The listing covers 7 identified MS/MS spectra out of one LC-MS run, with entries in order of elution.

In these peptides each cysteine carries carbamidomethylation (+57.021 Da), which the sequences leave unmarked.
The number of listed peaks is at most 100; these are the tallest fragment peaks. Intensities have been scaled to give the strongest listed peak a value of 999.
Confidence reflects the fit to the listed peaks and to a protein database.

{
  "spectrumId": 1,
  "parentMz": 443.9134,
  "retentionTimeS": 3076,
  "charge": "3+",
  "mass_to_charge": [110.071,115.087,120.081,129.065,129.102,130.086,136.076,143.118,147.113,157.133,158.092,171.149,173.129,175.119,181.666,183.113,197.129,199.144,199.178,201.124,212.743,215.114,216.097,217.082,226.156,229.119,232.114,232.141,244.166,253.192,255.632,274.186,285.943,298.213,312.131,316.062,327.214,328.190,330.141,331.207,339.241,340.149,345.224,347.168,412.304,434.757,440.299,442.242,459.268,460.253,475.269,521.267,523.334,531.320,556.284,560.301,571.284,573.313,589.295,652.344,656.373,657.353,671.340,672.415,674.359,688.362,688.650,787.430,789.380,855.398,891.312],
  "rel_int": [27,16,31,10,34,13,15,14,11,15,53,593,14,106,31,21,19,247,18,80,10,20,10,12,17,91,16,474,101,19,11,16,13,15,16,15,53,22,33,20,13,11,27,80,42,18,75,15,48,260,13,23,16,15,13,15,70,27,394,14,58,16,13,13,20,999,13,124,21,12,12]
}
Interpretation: RLGLTDTNNGLR (90%)
Matched intensity: 12% | Protein: Possible transferase (Possibly glycosyltransferase) (Rv3631, O06376)
Matched peaks:
mz,ion
158.092,y1-NH3
175.119,y1
327.214,b3
345.224,y3
412.304,a4
440.299,b4
442.242,y4-NH3
459.268,y4
523.334,b5-H2O
556.284,y5-NH3
573.313,y5
656.373,b6
674.359,y6
789.380,y7
Likely interfering peptide: VVVEIDGR, 2+, precursor 443.75. Ions: b2 199.144, y2 232.141, b3 298.213, y3 347.168, y4 460.253, y5 589.295, y6 688.362, y7 787.430

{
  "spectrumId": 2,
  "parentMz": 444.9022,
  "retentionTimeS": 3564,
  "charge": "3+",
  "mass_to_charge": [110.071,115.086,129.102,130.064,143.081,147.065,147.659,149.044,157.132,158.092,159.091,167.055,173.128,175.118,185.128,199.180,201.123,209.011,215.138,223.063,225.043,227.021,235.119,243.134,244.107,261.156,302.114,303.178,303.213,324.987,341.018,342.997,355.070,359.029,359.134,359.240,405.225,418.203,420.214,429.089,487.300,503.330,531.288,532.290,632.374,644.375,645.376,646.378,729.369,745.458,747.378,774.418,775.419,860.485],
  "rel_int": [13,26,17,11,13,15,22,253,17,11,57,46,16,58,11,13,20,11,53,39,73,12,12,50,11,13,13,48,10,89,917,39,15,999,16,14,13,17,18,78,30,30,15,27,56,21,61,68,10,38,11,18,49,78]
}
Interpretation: AASGWDIETVKR (90%)
Matched intensity: 10% | Protein: Mce-family protein Mce1C (mce1C, O07415)
Matched peaks:
mz,ion
115.086,a2
143.081,b2
158.092,y1-NH3
159.091,immonium W
175.118,y1
303.213,y2
503.330,y4
632.374,y5
745.458,y6
860.485,y7
Likely interfering peptide: HPAVIDGGVQALR, 3+, precursor 444.92. Ions: b2 235.119, y3 359.240, b4 405.225, y4 487.300, b8 747.378

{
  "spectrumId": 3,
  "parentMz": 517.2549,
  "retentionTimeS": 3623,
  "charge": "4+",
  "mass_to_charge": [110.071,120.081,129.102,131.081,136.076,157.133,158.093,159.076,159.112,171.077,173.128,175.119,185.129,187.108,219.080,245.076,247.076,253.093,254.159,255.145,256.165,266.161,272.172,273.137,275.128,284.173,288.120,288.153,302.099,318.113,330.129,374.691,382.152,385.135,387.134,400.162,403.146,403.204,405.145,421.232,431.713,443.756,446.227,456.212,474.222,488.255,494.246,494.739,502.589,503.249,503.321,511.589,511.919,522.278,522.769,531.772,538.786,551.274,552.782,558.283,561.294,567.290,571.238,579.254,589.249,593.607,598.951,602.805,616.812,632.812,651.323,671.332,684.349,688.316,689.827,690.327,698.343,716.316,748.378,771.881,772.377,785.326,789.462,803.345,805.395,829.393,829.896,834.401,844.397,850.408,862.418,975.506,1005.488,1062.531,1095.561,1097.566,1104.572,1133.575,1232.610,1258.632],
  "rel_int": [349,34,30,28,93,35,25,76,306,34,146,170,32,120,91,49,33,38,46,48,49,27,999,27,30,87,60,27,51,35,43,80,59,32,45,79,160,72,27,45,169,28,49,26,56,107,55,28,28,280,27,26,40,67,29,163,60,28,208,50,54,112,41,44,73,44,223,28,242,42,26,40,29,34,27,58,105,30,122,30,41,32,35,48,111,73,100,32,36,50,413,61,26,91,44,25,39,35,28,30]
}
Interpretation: HDGRPQLSNVQYHFDPR (99%)
Matched intensity: 40% | Protein: F420H(2)-dependent reductase Rv1155 (Rv1155, O06553)
Matched peaks:
mz,ion
110.071,immonium H
120.081,immonium F
136.076,immonium Y
158.093,y1-NH3
175.119,y1
253.093,b2
255.145,y2-NH3
272.172,y2
273.137,b5-H2O 2+
400.162,int(HFD)
446.227,b8 2+
494.246,b9-H2O 2+
494.739,b9-NH3 2+
503.249,b9 2+
511.589,b13 3+
552.782,b10 2+
598.951,b15 3+
616.812,b11 2+
671.332,y5
689.827,b12-NH3 2+
698.343,b12 2+
834.401,y6
1005.488,b9
1232.610,b11
Likely interfering peptide: SVTGEDVDMASLGGPETHHK, 4+, precursor 517.49. Ions: b2 187.108, y2 284.173, b3 288.153, y3 421.232, b5 474.222, y4 522.278, b6 589.249, y5 651.323, b7 688.316, y6 748.378, b8 803.345, y7 805.395, y8 862.418, y9 975.506, y10 1062.531, y11 1133.575

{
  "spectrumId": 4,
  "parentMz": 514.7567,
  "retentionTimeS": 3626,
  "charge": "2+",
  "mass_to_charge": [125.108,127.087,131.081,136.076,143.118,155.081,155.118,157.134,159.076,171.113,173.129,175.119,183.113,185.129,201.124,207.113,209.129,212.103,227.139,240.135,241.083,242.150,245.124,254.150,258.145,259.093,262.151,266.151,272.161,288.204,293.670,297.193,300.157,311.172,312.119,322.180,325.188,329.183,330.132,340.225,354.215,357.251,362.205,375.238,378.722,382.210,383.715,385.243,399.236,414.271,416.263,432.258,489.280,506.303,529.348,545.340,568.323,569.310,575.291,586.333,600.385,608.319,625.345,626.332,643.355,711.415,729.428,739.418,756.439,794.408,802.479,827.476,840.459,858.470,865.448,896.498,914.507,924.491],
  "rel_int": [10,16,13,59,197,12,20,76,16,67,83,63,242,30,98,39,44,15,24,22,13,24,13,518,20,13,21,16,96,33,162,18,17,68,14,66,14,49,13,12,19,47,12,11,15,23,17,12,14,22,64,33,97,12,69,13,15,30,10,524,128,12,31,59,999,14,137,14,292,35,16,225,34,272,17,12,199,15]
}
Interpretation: YAGFDISQK (90%)
Matched intensity: 3% | Protein: Uncharacterised methyltransferase Rv1498c (Rv1498c, P9WLW9)
Matched peaks:
mz,ion
136.076,immonium Y
207.113,a2
258.145,y2-NH3
362.205,y3
794.408,y7
865.448,y8
Likely interfering peptide: LSALGPGGLSR, 2+, precursor 514.30. Ions: y1 175.119, b2 201.124, y2 262.151, b3 272.161, y3 375.238, b4 385.243, y4 432.258, y5 489.280, y6 586.333, y7 643.355, y8 756.439, y9 827.476, y10 914.507

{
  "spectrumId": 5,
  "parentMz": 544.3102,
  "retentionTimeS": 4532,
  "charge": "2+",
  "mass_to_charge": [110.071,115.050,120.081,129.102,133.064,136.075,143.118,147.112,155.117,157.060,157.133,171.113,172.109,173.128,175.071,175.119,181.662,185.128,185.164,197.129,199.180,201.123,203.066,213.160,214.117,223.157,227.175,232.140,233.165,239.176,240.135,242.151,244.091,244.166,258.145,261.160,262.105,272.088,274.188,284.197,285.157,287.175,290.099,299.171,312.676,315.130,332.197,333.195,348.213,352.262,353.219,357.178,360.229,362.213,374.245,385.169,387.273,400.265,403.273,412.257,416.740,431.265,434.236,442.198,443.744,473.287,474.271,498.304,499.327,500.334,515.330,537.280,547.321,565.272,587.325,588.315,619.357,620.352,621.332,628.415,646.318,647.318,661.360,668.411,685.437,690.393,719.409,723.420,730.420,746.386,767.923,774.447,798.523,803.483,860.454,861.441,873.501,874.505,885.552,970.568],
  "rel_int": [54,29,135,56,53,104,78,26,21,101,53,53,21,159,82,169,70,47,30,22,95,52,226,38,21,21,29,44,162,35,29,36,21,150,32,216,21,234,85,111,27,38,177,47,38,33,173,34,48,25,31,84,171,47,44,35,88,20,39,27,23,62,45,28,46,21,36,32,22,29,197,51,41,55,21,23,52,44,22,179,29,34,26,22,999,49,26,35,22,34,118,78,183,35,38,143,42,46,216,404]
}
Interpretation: SDSLGLQIVR (99%)
Matched intensity: 41% | Protein: Sensor histidine kinase PdtaS (pdtaS, P9WGL5)
Matched peaks:
mz,ion
175.071,a2
175.119,y1
203.066,b2
240.135,int(SLG-H2O)
258.145,int(SLG)
262.105,a3
272.088,b3-H2O
274.188,y2
284.197,int(LGL)
290.099,b3
299.171,int(GLQ)
385.169,b4-H2O
387.273,y3
412.257,int(LGLQ)
442.198,b5-H2O
498.304,y4-NH3
515.330,y4
628.415,y5
668.411,y6-NH3
685.437,y6
798.523,y7
885.552,y8
Likely interfering peptide: VGEQLHPVLNLTSAR, 3+, precursor 545.31. Ions: y4 434.236, y5 547.321, y6 661.360, y7 774.447, y9 970.568

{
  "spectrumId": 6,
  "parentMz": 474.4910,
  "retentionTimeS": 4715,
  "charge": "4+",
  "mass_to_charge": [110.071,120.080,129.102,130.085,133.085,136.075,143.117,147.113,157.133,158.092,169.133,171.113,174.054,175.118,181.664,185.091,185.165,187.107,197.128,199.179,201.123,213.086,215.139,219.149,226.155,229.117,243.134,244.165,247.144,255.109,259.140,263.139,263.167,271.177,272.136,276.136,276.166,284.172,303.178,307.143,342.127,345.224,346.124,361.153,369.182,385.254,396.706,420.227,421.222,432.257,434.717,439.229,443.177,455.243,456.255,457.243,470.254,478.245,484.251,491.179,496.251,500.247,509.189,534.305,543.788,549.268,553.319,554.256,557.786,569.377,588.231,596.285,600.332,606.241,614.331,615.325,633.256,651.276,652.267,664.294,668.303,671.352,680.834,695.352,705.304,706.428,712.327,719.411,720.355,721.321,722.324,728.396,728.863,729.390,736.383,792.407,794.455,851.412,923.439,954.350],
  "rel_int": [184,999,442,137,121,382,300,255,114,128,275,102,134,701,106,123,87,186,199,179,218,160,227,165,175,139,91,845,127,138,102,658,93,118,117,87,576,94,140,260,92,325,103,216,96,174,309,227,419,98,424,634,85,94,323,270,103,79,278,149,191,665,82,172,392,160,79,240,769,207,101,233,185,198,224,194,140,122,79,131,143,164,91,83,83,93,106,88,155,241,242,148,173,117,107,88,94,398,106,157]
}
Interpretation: DRLDPDRVFLNDYTR (99%)
Matched intensity: 37% | Protein: L-gulono-1,4-lactone dehydrogenase (Rv1771, P9WIT3)
Matched peaks:
mz,ion
120.080,immonium F
136.075,immonium Y
158.092,y1-NH3
175.118,y1
255.109,b2-NH3
259.140,y2-NH3
272.136,b2
276.166,y2
421.222,y3-H2O
434.717,b7 2+
439.229,y3
484.251,b8 2+
500.247,b4
549.268,b9-NH3 2+
554.256,y4
557.786,b9 2+
614.331,b10 2+
615.325,int(PDRVF)
651.276,y5-NH3
668.303,y5
671.352,b11 2+
712.327,b6
720.355,b12-NH3 2+
728.863,b12 2+

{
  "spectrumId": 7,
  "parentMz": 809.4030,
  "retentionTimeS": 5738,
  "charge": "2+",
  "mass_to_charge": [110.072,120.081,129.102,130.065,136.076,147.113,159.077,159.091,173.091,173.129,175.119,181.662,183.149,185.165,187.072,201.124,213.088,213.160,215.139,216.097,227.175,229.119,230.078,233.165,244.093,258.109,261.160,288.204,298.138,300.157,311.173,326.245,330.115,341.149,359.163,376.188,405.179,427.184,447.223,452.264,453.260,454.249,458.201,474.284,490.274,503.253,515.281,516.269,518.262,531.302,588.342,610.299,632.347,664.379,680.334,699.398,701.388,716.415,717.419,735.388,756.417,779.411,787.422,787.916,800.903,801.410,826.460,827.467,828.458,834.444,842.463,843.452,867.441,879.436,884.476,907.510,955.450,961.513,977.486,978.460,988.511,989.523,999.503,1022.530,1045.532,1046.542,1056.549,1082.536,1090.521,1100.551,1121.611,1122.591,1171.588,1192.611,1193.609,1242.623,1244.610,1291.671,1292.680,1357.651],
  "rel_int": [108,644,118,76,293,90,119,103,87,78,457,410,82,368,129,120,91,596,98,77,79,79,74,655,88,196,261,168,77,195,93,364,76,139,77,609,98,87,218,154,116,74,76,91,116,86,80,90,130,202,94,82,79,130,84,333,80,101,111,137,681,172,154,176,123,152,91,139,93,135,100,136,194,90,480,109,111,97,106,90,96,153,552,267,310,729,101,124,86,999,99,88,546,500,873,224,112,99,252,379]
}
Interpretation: FLDAATDQGPAGWLR (99%)
Matched intensity: 45% | Protein: Carboxypeptidase Rv3627c (Rv3627c, O06380)
Matched peaks:
mz,ion
120.081,immonium F
159.077,int(DA-CO)
159.091,immonium W
173.091,int(AT)
175.119,y1
187.072,int(DA)
201.124,int(LD-CO)
216.097,int(DQ-CO)
229.119,int(LD)
233.165,a2
244.093,int(DQ)
258.109,int(DAA)
261.160,b2
288.204,y2
300.157,int(LDA)
376.188,b3
447.223,b4
474.284,y3
518.262,b5
531.302,y4
699.398,y6
756.417,y7
867.441,y8-NH3
884.476,y8
999.503,y9
1082.536,y10-H2O
1100.551,y10
1171.588,y11
1242.623,y12
1357.651,y13

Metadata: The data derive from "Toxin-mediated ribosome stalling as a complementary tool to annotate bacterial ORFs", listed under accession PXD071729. The sample derives from Mycobacterium tuberculosis H37Rv. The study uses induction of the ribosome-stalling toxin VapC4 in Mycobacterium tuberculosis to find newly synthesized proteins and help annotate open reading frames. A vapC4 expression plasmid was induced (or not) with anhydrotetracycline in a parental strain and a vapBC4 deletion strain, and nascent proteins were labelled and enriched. Protein digestion was performed with trypsin. Acquisition instrument: Orbitrap Eclipse.